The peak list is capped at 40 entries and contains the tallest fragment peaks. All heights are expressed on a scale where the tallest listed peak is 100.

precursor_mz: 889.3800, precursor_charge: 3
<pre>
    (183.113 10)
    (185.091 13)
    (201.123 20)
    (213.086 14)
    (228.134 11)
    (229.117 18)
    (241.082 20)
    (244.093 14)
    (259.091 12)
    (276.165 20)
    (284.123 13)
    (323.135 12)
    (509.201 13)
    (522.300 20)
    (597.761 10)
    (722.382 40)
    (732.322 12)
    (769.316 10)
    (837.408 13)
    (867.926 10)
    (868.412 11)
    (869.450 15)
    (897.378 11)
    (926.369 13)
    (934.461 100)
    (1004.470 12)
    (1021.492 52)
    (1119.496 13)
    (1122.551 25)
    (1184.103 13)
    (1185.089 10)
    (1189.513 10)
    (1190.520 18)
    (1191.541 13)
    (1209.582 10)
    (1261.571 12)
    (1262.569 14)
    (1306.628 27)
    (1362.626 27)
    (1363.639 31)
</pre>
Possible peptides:
  QPNEGSSSQ[Deamidated]EEEGPSTSPDAESLFR (45%)
  QPNEGSSSQEEEGPSTSPDAESLFR with an M+1 precursor (25%)
  Q[Deamidated]PNEGSSSQEEEGPSTSPDAESLFR (15%)
  QPN[Deamidated]EGSSSQEEEGPSTSPDAESLFR (10%)
Source protein: Melanoma-associated antigen 4 (MAGEA4, P43358); Species: Homo sapiens
Fragment assignments under the best match:
183.113,int SL-H2O
185.091,int PS
201.123,int SL
213.086,int PD
241.082,int Q[Deamidated]E-H2O
244.093,int NE
259.091,int Q[Deamidated]E
284.123,int EGP
323.135,b3-NH3
509.201,b5-NH3
522.300,y4
722.382,y6
769.316,b8-H2O
837.408,y7
934.461,y8
1004.470,y9-NH3
1021.492,y9
1122.551,y10
1209.582,y11
1306.628,y12
1363.639,y13

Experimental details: The sample was sourced from Homo sapiens. Experimental condition: material: lung tissue; clinical group: lung squamous cell carcinoma tumor; method: label-free LC-MS/MS, Q Exactive, basic reversed-phase fractionation; fraction: bRPLC fraction 12. Protease: trypsin. The spectra were recorded with HCD fragmentation.